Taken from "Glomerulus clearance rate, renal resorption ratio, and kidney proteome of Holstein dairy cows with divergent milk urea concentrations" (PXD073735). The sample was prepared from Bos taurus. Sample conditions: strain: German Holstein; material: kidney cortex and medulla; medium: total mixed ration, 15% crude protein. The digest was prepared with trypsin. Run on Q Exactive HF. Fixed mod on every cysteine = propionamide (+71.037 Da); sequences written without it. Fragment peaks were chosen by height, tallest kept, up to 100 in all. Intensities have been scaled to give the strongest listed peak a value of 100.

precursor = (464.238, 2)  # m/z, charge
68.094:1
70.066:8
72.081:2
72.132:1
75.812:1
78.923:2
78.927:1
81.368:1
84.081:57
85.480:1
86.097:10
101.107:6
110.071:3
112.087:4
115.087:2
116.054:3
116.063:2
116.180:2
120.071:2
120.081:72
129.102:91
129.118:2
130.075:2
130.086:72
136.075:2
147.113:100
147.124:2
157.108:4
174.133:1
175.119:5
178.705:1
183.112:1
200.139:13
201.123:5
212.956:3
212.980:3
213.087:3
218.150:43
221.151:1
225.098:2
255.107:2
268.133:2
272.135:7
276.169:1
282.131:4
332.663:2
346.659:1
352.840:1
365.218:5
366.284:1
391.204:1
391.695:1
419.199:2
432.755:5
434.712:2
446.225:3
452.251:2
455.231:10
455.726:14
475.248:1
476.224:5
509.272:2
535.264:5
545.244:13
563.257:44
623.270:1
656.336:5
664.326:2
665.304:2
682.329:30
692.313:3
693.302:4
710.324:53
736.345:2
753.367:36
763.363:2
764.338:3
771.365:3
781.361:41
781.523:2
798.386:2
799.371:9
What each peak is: 84.081 (Imm-K-NH3); 101.107 (Imm-K); 112.087 (Imm-R-NH3); 120.081 (Imm-F); 129.102 (y1-H2O); 130.086 (y1-NH3); 147.113 (y1); 200.139 (y2-H2O); 201.123 (y2-NH3); 218.150 (y2); 255.107 (b2-NH3); 272.135 (b2); 282.131 (b5++); 346.659 (b6-H2O++); 365.218 (y3); 391.204 (a3); 419.199 (b3); 452.251 (y4); 455.231 (prec-H2O++); 455.726 (prec-NH3++); 476.224 (b4); 509.272 (y5); 535.264 (a5); 545.244 (b5-H2O); 563.257 (b5); 656.336 (y6); 682.329 (a6); 692.313 (b6-H2O); 693.302 (b6-NH3); 710.324 (b6); 753.367 (a7); 764.338 (b7-NH3); 771.365 (y7); 781.361 (b7)
Call: RDFGSFAK - very high
Share of listed intensity explained: 87%; Bond coverage: 7 of 7; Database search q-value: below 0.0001; Neutral mass: 926.461 Da; Residues the ladder does not order: none